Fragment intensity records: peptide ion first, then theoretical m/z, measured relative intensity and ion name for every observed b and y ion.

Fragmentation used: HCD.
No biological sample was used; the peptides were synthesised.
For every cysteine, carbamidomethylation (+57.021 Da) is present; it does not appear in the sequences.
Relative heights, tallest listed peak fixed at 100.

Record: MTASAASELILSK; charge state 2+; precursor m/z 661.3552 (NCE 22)
* 1190.663|19 y12
* 1175.598|3 b12
* 1089.615|100 y11
* 1088.566|6 b11
* 1018.578|64 y10
* 975.482|9 b10
* 931.546|49 y9
* 862.398|11 b9
* 860.509|90 y8
* 789.472|66 y7
* 749.313|3 b8
* 702.440|15 y6
* 620.271|3 b7
* 595.835|13 y12++
* 573.397|10 y5
* 545.311|19 y11++
* 533.239|14 b6
* 509.793|2 y10++
* 462.202|17 b5
* 460.313|18 y4
* 391.165|19 b4
* 347.229|39 y3
* 304.133|13 b3
* 234.145|25 y2
* 233.095|72 b2
* 147.113|12 y1

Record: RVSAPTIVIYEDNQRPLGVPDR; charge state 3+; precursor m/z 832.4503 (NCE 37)
* 1344.716|28 b12
* 1170.121|12 y21++
* 1161.116|25 b21++
* 1120.587|9 y20++
* 1005.542|21 b18++
* 937.583|13 b9
* 871.963|8 b15++
* 836.426|8 y14++
* 824.499|31 b8
* 753.425|57 y7
* 725.430|34 b7
* 633.831|12 y11++
* 612.346|20 b6
* 576.318|55 y10++
* 543.289|11 y5
* 414.246|7 b4
* 387.199|17 y3
* 175.119|100 y1

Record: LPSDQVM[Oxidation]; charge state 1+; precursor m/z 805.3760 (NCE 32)
* 692.292|67 y6
* 640.330|82 b6
* 541.262|100 b5
* 508.207|7 y4
* 413.203|44 b4
* 393.180|11 y3
* 298.176|13 b3
* 265.122|43 y2
* 211.144|25 b2
* 166.053|30 y1

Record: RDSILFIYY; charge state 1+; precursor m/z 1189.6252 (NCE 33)
* 1008.551|90 b8
* 845.488|56 b7
* 732.404|44 b6
* 585.336|37 b5
* 472.251|24 b4
* 359.167|27 b3
* 345.145|23 y2
* 272.135|100 b2

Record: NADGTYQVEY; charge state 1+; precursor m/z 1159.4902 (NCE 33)
* 849.374|27 b8
* 750.305|81 b7
* 622.247|74 b6
* 459.183|100 b5
* 358.136|36 b4
* 301.114|64 b3
* 186.087|82 b2

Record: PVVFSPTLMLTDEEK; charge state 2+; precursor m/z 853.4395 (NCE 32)
* 1608.819|4 y14
* 1509.750|23 y13
* 1410.682|33 y12
* 1263.614|35 y11
* 1176.582|58 y10
* 1079.529|7 y9
* 978.481|8 y8
* 865.397|14 y7
* 734.357|12 y6
* 632.310|2 y11++
* 627.350|3 b6
* 621.273|15 y5
* 588.794|5 y10++
* 530.297|9 b5
* 520.225|6 y4
* 443.265|7 b4
* 405.198|3 y3
* 296.197|48 b3
* 276.155|3 y2
* 197.128|100 b2
* 147.113|9 y1

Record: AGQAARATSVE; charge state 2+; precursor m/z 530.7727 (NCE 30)
* 989.501|7 y10
* 913.485|66 b10
* 814.417|86 b9
* 804.421|73 y8
* 733.384|38 y7
* 727.385|30 b8
* 662.347|15 y6
* 626.337|9 b7
* 555.300|11 b6
* 466.743|5 y9++
* 457.246|4 b10++
* 407.712|11 b9++
* 399.199|14 b5
* 364.196|6 b8++
* 334.161|6 y3
* 328.162|12 b4
* 257.124|33 b3
* 247.129|35 y2
* 148.060|100 y1
* 129.066|15 b2

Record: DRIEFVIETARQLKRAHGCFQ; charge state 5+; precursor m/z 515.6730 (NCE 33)
* 907.976|5 y15++
* 873.483|2 b7
* 851.434|7 y14++
* 786.912|6 y13++
* 761.071|7 b19+++
* 760.399|30 b6
* 707.727|6 b18+++
* 700.870|3 y11++
* 688.720|4 b17+++
* 687.699|4 y17+++
* 661.330|100 b5
* 638.676|14 y16+++
* 605.653|52 y15+++
* 567.958|18 y14+++
* 524.944|7 y13+++
* 514.262|97 b4
* 454.175|1 y3
* 385.219|21 b3
* 380.703|2 b6++
* 331.169|2 b5++
* 294.145|15 y2
* 272.135|20 b2
* 257.635|6 b4++
* 147.076|48 y1

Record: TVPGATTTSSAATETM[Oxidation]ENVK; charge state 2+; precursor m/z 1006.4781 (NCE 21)
* 1586.721|1 y15
* 1485.674|1 y14
* 1384.626|1 y13
* 1283.578|2 y12
* 1196.546|1 y11
* 1109.514|1 y10
* 1038.477|2 y9
* 974.479|1 b11
* 967.440|2 y8
* 906.420|100 y18++

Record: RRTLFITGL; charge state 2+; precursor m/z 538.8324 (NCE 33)
* 945.563|6 b8
* 920.556|6 y8
* 888.541|5 b7
* 787.494|21 b6
* 674.410|24 b5
* 527.341|8 b4
* 473.285|79 b8++
* 460.782|18 y8++
* 444.774|80 b7++
* 414.257|12 b3
* 403.255|11 y4
* 394.250|80 b6++
* 337.708|70 b5++
* 313.210|14 b2
* 290.171|88 y3
* 264.174|6 b4++
* 189.123|100 y2
* 132.102|48 y1

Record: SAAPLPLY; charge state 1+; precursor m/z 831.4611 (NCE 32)
* 673.392|2 y6
* 650.387|1 b7
* 602.355|9 y5
* 537.303|3 b6
* 505.302|4 y4
* 440.250|10 b5
* 392.218|100 y3
* 327.166|23 b4
* 295.165|13 y2
* 230.114|9 b3
* 182.081|1 y1
* 159.076|4 b2

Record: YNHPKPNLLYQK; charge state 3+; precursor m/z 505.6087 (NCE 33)
* 1100.646|17 y9
* 1077.584|10 b9
* 1003.594|9 y8
* 964.500|9 b8
* 875.499|100 y7
* 851.416|6 b7
* 778.446|10 y6
* 676.378|9 y11++
* 664.403|16 y5
* 640.320|5 b5
* 620.827|8 b10++
* 619.356|40 y10++
* 551.319|69 y4
* 550.827|54 y9++
* 539.296|22 b9++
* 512.225|2 b4
* 502.300|12 y8++
* 482.754|19 b8++
* 438.235|54 y3
* 426.212|2 b7++
* 415.172|59 b3
* 369.190|2 b6++
* 278.114|24 b2
* 276.163|2 y4++
* 275.171|17 y2
* 147.113|38 y1

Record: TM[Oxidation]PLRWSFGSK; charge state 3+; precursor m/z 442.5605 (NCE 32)
* 980.531|3 y8
* 867.447|3 y7
* 711.346|3 y6
* 612.813|4 y10++
* 539.296|100 y9++
* 525.267|2 y5
* 490.769|5 y8++
* 438.235|5 y4
* 434.227|2 y7++
* 291.166|10 y3
* 249.090|9 b2
* 234.145|11 y2
* 147.113|15 y1

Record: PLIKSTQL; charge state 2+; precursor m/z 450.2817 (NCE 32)
* 802.503|42 y7
* 689.419|75 y6
* 640.403|8 b6
* 576.335|48 y5
* 539.355|10 b5
* 452.323|4 b4
* 448.240|6 y4
* 384.734|3 b7++
* 361.208|5 y3
* 324.228|29 b3
* 260.160|12 y2
* 211.144|100 b2
* 132.102|70 y1